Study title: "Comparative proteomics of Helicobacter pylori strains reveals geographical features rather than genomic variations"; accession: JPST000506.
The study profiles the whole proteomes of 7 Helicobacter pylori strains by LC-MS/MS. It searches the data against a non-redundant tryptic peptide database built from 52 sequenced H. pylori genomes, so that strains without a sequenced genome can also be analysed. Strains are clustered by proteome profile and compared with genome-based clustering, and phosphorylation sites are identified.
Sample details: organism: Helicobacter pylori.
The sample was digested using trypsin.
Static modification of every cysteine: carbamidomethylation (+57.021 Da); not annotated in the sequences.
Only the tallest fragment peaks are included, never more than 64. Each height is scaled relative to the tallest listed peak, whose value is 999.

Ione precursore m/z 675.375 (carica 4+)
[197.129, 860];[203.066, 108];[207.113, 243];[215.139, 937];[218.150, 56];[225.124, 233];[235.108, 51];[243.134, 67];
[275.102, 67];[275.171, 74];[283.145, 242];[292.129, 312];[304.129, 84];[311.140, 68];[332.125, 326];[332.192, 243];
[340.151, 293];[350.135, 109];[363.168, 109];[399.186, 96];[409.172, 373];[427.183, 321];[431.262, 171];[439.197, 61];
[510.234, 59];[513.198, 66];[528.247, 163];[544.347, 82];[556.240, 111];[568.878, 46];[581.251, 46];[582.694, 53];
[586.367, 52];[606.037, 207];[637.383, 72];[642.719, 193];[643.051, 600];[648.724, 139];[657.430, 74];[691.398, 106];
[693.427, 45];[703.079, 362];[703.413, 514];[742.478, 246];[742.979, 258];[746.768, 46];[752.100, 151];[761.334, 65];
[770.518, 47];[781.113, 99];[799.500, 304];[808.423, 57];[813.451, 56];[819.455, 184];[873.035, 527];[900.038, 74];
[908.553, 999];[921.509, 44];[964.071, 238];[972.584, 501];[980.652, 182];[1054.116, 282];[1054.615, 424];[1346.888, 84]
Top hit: EIDSFYQAFNHPLRPLLLIVGGAK
Confidence: 99%
Other candidates: none close
Matched intensity: 76% | Backbone bonds with an ion: 19 of 23 | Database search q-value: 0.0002 | Protein match: Phosphoglycerate kinase (pgk, P56154) | Position in protein: 182-205 | Taxon: Helicobacter pylori | Measured neutral mass: 2697.471 Da
Fragment assignments:
y17^2+ 908.553
a2 215.139
y16^2+ 873.035
y19^3+ M+1 703.413
y18^2+ 972.584
y19^2+ M+1 1054.615
y19^3+ 703.079
internal-DSF-18 332.125
b4-18 427.183
internal-YQ 292.129
y15^2+ 799.500
b3-18 340.151
y19^2+ 1054.116
y14^2+ M+1 742.979
y14^2+ 742.478
y4 332.192
internal-SF-28 207.113
internal-FY-28 283.145
y18-17^2+ 964.071
b2-18 225.124
y17^3+ 606.037
y22^3+ 819.455
y10 980.652
y5 431.262
y20^3+ 752.100
y18^3+ 648.724
internal-DSF 350.135
internal-YQA 363.168
internal-DS 203.066
y21^3+ 781.113
y13 1346.888
y6 544.347
y17-17^2+ 900.038
y3 275.171
y7 657.430
internal-FY 311.140
b2 243.134
internal-DSFY 513.198
internal-FYQ 439.197
internal-FYQA 510.234
y2 218.150
internal-SF 235.108
y8 770.518
y11^2+ 568.878